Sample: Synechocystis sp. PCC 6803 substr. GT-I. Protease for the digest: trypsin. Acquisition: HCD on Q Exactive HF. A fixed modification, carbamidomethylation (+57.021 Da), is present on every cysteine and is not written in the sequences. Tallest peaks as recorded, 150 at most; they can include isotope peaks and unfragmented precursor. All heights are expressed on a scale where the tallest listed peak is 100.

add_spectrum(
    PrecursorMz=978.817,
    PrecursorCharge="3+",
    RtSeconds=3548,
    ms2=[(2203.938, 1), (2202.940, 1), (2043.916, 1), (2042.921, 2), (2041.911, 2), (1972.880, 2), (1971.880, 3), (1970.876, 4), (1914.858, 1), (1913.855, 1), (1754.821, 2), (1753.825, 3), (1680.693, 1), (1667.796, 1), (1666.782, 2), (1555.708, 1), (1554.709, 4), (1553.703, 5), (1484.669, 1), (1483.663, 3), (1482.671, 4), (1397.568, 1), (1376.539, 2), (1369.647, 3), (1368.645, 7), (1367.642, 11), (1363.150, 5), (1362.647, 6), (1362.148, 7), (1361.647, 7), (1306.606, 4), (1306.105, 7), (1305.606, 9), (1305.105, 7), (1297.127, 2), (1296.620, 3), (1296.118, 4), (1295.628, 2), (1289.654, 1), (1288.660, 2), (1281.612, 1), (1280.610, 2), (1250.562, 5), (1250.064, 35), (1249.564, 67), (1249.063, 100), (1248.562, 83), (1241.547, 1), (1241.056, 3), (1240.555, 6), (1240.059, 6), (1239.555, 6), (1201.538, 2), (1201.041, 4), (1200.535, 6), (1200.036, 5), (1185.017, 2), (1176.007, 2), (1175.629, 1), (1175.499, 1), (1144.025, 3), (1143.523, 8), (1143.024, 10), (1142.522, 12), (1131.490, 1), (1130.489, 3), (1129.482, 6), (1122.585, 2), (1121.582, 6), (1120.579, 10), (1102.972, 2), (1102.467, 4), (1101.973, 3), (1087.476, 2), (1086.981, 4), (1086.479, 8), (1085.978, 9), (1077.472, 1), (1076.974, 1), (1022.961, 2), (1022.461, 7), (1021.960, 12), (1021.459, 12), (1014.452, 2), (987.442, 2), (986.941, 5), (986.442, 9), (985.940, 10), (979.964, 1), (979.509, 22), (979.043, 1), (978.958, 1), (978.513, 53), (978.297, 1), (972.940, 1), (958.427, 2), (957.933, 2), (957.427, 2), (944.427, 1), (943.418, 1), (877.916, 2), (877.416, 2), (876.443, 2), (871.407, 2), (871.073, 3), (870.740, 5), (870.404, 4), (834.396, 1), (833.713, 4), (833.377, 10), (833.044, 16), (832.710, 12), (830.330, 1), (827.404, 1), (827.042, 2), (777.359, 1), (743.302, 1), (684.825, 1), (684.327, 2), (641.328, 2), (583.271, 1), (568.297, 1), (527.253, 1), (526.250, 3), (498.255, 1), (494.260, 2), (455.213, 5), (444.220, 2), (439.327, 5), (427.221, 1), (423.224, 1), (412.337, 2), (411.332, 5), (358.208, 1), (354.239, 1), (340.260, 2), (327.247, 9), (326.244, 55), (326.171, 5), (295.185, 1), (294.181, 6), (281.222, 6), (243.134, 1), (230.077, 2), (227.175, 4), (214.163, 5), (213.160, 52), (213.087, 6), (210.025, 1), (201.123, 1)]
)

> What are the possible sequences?
LVLLPDLEAGCSLADSCPPREFAEFK (99%)

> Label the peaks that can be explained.
294.18 is y2; 423.22 is y3; 494.26 is y4; 641.33 is y5; 1120.58 is y9; 1280.61 is y10; 1367.64 is y11; 684.33 is y11++; 1482.67 is y12; 1553.70 is y13; 777.36 is y13++; 1666.78 is y14; 1753.83 is y15; 877.42 is y15++; 1913.86 is y16; 957.43 is y16++; 1970.88 is y17; 985.94 is y17++; 2041.91 is y18; 1021.46 is y18++; 1085.98 is y19++; 1142.52 is y20++; 1200.04 is y21++; 1248.56 is y22++; 1305.11 is y23++; 870.40 is y23+++; 1361.65 is y24++; 213.16 is b2; 326.24 is b3; 439.33 is b4; 1076.97 is y19-H2O++; 1239.56 is y22-H2O++; 411.33 is a4; 201.12 is internal-SL; 213.09 is internal-PD; 227.18 is internal-LL; 243.13 is internal-LE; 326.17 is internal-LPD; 455.21 is internal-PDLE; 526.25 is internal-PDLEA; 583.27 is internal-PDLEAG; 214.16 is b2 isotope; 295.19 is y2 isotope; 327.25 is b3 isotope; 412.34 is a4 isotope; 527.25 is internal-PDLEA isotope; 684.83 is y11++ isotope; 870.74 is y23+++ isotope; 871.07 is y23+++ 2nd isotope; 871.41 is y23+++ 3rd isotope; 877.92 is y15++ isotope; 957.93 is y16++ isotope; 958.43 is y16++ 2nd isotope; 986.44 is y17++ isotope; 986.94 is y17++ 2nd isotope; 987.44 is y17++ 3rd isotope; 1021.96 is y18++ isotope; 1022.46 is y18++ 2nd isotope; 1022.96 is y18++ 3rd isotope; 1077.47 is y19-H2O++ isotope; 1086.48 is y19++ isotope; 1086.98 is y19++ 2nd isotope; 1087.48 is y19++ 3rd isotope; 1121.58 is y9 isotope; 1122.59 is y9 2nd isotope; 1143.02 is y20++ isotope; 1143.52 is y20++ 2nd isotope; 1144.03 is y20++ 3rd isotope; 1200.54 is y21++ isotope; 1201.04 is y21++ 2nd isotope; 1201.54 is y21++ 3rd isotope; 1240.06 is y22-H2O++ isotope; 1240.56 is y22-H2O++ 2nd isotope; 1241.06 is y22-H2O++ 3rd isotope; 1249.06 is y22++ isotope; 1249.56 is y22++ 2nd isotope; 1250.06 is y22++ 3rd isotope; 1281.61 is y10 isotope; 1305.61 is y23++ isotope; 1306.11 is y23++ 2nd isotope; 1306.61 is y23++ 3rd isotope; 1362.15 is y24++ isotope; 1362.65 is y24++ 2nd isotope; 1363.15 is y24++ 3rd isotope; 1368.65 is y11 isotope; 1369.65 is y11 2nd isotope; 1483.66 is y12 isotope; 1484.67 is y12 2nd isotope; 1554.71 is y13 isotope; 1555.71 is y13 2nd isotope; 1667.80 is y14 isotope; 1754.82 is y15 isotope; 1914.86 is y16 isotope; 1971.88 is y17 isotope; 1972.88 is y17 2nd isotope; 2042.92 is y18 isotope; 2043.92 is y18 2nd isotope